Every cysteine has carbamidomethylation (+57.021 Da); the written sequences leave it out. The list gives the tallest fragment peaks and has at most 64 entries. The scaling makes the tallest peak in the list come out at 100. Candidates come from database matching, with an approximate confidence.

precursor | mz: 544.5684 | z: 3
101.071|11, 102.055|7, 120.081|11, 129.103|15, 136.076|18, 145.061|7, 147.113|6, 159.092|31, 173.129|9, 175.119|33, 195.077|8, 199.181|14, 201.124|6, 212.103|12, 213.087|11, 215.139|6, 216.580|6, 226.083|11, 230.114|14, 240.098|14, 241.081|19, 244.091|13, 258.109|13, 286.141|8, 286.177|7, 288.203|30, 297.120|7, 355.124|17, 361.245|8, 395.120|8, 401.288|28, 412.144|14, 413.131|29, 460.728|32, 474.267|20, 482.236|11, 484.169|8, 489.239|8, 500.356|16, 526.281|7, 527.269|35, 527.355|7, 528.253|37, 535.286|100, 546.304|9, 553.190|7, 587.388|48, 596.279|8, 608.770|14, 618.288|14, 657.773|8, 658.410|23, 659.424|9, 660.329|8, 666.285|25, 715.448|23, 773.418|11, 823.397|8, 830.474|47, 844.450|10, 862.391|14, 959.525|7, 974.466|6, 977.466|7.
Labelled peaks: y1 (175.119), y4 (482.236), y5 (596.279), y10^2+ (608.770), y11^2+ (666.285), y11-NH3^2+ (657.773), imm(F) (120.081), imm(Y) (136.076), imm(W) (159.092)
What it could be:
1. GGWDSRDDFNSGYR: strong
PTMs: none
Share of listed intensity explained: 15%
Cleavages seen: 5 of 13
Protein: Eukaryotic translation initiation factor 4H (Eif4h, Q9WUK2)
Taxon: Mus musculus
Precursor neutral mass: 1630.683 Da
Order not fixed by the main ion series: G1-W3, S5-F9, S11-Y13

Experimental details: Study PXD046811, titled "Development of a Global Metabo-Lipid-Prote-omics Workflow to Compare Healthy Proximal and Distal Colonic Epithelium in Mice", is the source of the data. Species sampled: Mus musculus. Recorded for this sample: genotype: wild type; health: healthy. enzyme=trypsin. Fragmentation by HCD; spectra measured on Q Exactive HF-X.